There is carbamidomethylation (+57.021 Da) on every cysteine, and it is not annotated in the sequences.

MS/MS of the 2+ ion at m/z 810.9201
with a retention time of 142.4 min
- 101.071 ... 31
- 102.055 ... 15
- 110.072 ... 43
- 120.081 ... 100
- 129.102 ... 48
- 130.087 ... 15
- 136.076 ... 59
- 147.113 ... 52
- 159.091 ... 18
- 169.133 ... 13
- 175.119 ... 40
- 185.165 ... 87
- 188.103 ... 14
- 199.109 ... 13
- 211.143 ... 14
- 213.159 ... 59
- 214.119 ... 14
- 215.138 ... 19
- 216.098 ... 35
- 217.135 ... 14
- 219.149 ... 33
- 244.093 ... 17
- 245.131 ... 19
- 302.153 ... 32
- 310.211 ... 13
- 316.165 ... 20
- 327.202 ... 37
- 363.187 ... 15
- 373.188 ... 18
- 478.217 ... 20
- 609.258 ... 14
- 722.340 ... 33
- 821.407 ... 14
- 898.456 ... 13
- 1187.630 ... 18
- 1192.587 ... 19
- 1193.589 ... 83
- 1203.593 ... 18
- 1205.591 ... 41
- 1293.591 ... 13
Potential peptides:
#1 IVNTPFQVLMN(+0.98)SEK, 0.99
Molecular formula: C72H117N17O23S; Precursor error: +1.7 ppm; Explained intensity: 63%; Bond coverage: 9 of 13; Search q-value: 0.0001; Source protein: Transmembrane 9 superfamily member 4 (TM9SF4, Q92544); Protein positions: 85-98; Taxon: Homo sapiens; Measured neutral mass: 1619.826 Da; Order not shown by the fragments: I1-V2, P5-Q7, S12-E13
Explained peaks: immonium F = 120.081, a2 = 185.165, y10 = 1193.589, b2 = 213.159, y1 = 147.113, y1-18 = 129.102, b3 = 327.202, int. NT = 216.098, y6 = 722.340, immonium Q = 101.071, y4 = 478.217, int. PF = 245.131, int. PFQ = 373.188, immonium E = 102.055, y1-17 = 130.087, y3 = 363.187, int. PF-28 = 217.135, y5 = 609.258, int. NT-28 = 188.103, y7 = 821.407, int. VN = 214.119, int. TP = 199.109

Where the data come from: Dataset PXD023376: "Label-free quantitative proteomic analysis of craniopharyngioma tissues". The sample analysed here came from Homo sapiens. The peptides result from digestion with trypsin. Measured on Q Exactive Plus (HCD).